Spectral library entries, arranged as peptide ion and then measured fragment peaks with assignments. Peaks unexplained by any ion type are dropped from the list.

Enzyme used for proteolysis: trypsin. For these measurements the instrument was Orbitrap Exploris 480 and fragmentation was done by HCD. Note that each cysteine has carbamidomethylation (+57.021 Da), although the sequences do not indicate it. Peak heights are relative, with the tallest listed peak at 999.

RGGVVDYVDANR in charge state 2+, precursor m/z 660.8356
(136.0754 999)(imm Y) (360.1983 876)(y3) (961.4721 869)(b9) (652.3212 690)(precursor-NH3++) (175.1199 668)(y1) (584.3135 552)(b6)
(737.3572 431)(y6) (1164.5590 209)(y11) (567.2874 178)(b6-NH3) (747.3807 177)(b7) (158.0918 170)(y1-NH3) (651.8271 152)(precursor-H2O++)
(944.4498 137)(b9-NH3) (112.0865 133)(imm R-NH3) (1146.5496 128)(b11) (846.4476 109)(b8) (286.1401 104)(internal VDA)
Match confidence: high

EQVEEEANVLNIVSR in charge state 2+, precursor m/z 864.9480
(258.1070 999)(b2) (1372.6990 975)(y12) (985.5736 799)(y9) (1114.6128 783)(y10) (240.0964 777)(b2-H2O) (1243.6550 773)(y11)
(914.5359 666)(y8) (701.4271 662)(y6) (1471.7643 568)(y13) (175.1180 545)(y1) (339.1634 497)(b3-H2O) (361.2168 358)(y3)
(588.3434 351)(y5) (229.1174 337)(internal VE) (262.1492 334)(y2) (186.0859 327)(internal AN) (800.5013 259)(y7) (173.0909 248)(internal EA-CO)
(241.0776 231)(b2-NH3) (228.1325 226)(internal QV) (357.1774 210)(b3) (201.0854 206)(internal EA) (1354.6902 184)(y12-H2O) (358.1598 163)(internal VEE)
(201.1220 141)(internal VE-CO) (468.2026 134)(b4-H2O) (474.3051 132)(y4) (315.1282 130)(internal EAN)
Match confidence: fairly high

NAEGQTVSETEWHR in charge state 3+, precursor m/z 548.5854
(944.4183 999)(y7) (158.0920 606)(a2) (186.0868 539)(b2) (175.1185 396)(y1) (728.3431 296)(y5) (110.0708 247)(imm H)
(1043.4823 243)(y8) (1144.5350 214)(y9) (498.2572 189)(y3) (857.3828 183)(y6) (169.0601 182)(b2-NH3) (312.1784 146)(y2)
(315.1292 128)(b3) (627.2959 117)(y4) (472.7156 102)(y7++) (297.1186 102)(b3-H2O) (287.1344 92)(a3) (926.4166 91)(y7-H2O)
(927.3909 79)(y7-NH3) (159.0929 73)(imm W)
Match confidence: high

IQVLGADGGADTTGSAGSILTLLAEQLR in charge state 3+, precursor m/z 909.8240
(943.5511 999)(y8) (1056.6354 992)(y9) (242.1479 966)(b2) (729.4205 907)(y6) (616.3366 888)(y5) (341.2159 774)(b3)
(842.5052 551)(y7) (545.2998 508)(y4) (175.1176 491)(y1) (1313.7792 390)(y12) (454.2991 240)(b4) (416.2587 236)(y3)
(258.1079 230)(internal EQ) (1169.7229 221)(y10) (1540.7205 209)(b18-H2O) (215.1376 197)(internal LT) (201.1217 178)(internal SI) (197.1269 176)(internal LT-H2O)
(201.0851 173)(internal AE) (187.0705 171)(internal AD) (288.1998 167)(y2) (227.1741 162)(internal IL) (697.3842 156)(b7) (213.1582 145)(internal VL)
(882.4621 142)(b10) (185.1278 138)(internal LA)
Match confidence: high

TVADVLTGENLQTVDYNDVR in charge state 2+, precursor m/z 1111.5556
(1522.6898 999)(y13) (274.1852 917)(y2) (1623.7509 901)(y14) (201.1218 814)(b2) (173.1271 712)(a2) (387.1846 671)(b4)
(781.3398 578)(y6) (1109.5156 510)(y9) (1736.8317 507)(y15) (1336.6390 498)(y11) (981.4559 496)(y8) (666.3171 485)(y5)
(175.1174 434)(y1) (369.1739 385)(b4-H2O) (286.1384 338)(internal VAD) (468.2430 311)(b5-H2O) (272.1597 291)(b3) (1222.5896 281)(y10)
(880.4057 261)(y7) (486.2515 231)(b5) (1465.6857 227)(y12) (458.2542 183)(a5) (1092.4767 172)(y9-NH3) (244.0905 169)(internal EN)
(1606.7190 152)(y14-NH3) (581.3220 151)(b6-H2O) (136.0744 123)(imm Y)
Match confidence: high

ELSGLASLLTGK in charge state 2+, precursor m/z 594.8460
(215.1373 999)(a2) (129.1010 698)(y1-H2O) (689.4147 519)(y7) (305.1802 322)(y3) (946.5508 321)(y10) (147.1112 303)(y1)
(618.3776 298)(y6) (369.1744 232)(b4-H2O) (243.1332 229)(b2) (204.1333 197)(y2) (418.2618 173)(y4) (859.5178 159)(y9)
(312.1534 158)(b3-H2O) (130.0853 150)(y1-NH3) (225.1210 135)(b2-H2O) (258.1424 130)(internal LSG)
Match confidence: high